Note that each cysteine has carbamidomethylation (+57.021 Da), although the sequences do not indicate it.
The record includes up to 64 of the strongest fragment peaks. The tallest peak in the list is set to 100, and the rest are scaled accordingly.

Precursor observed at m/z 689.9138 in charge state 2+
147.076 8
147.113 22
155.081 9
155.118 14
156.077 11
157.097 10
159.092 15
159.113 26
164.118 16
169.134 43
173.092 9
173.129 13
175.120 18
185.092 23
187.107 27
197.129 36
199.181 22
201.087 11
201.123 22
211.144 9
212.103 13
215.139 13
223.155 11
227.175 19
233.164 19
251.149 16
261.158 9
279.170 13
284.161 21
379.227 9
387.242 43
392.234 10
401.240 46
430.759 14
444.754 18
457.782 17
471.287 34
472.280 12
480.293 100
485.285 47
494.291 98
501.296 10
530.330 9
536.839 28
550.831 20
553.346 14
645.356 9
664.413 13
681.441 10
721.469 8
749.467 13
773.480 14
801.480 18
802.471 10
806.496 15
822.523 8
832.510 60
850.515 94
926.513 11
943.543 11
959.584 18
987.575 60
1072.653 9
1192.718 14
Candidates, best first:
1) VSPLRPVTHLLF	very high
Molecular formula: C66H107N17O15
Monoisotopic mass: 1377.8133 Da
Mass error: -0.2 ppm
Matched intensity: 40%
Bonds covered: 7 of 11
From protein: Pseudouridine 5'-phosphatase (PUDP, F6Q1R8)
Position in protein: 5-16
Protein's organism: Equus caballus
Cleavage: one end was not made by the enzyme
Fragment ions:
147.076 8 n/a
147.113 22 n/a
155.081 9 n/a
155.118 14 n/a
156.077 11 n/a
157.097 10 n/a
159.092 15 n/a
159.113 26 a2
164.118 16 n/a
169.134 43 n/a
173.092 9 n/a
173.129 13 n/a
175.120 18 n/a
185.092 23 n/a
187.107 27 b2
197.129 36 n/a
199.181 22 n/a
201.087 11 n/a
201.123 22 n/a
211.144 9 n/a
212.103 13 n/a
215.139 13 n/a
223.155 11 n/a
227.175 19 n/a
233.164 19 n/a
251.149 16 n/a
261.158 9 y2-H2O
279.170 13 y2
284.161 21 b3
379.227 9 n/a
387.242 43 n/a
392.234 10 n/a
401.240 46 n/a
430.759 14 n/a
444.754 18 n/a
457.782 17 n/a
471.287 34 n/a
472.280 12 n/a
480.293 100 n/a
485.285 47 b9-H2O++
494.291 98 b9++
501.296 10 n/a
530.330 9 n/a
536.839 28 n/a
550.831 20 b10++
553.346 14 b5
645.356 9 n/a
664.413 13 int. PLRPVT
681.441 10 n/a
721.469 8 a7
749.467 13 b7
773.480 14 n/a
801.480 18 n/a
802.471 10 n/a
806.496 15 n/a
822.523 8 a8
832.510 60 b8-H2O
850.515 94 b8
926.513 11 n/a
943.543 11 n/a
959.584 18 a9
987.575 60 b9
1072.653 9 n/a
1192.718 14 y10

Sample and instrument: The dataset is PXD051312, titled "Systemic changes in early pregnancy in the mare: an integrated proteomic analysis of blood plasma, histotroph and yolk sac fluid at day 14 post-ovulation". The sample was prepared from Equus caballus. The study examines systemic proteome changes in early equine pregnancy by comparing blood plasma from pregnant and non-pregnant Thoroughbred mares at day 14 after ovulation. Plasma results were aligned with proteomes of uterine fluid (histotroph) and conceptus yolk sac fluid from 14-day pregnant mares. The digesting enzyme was trypsin. Dissociation method: HCD.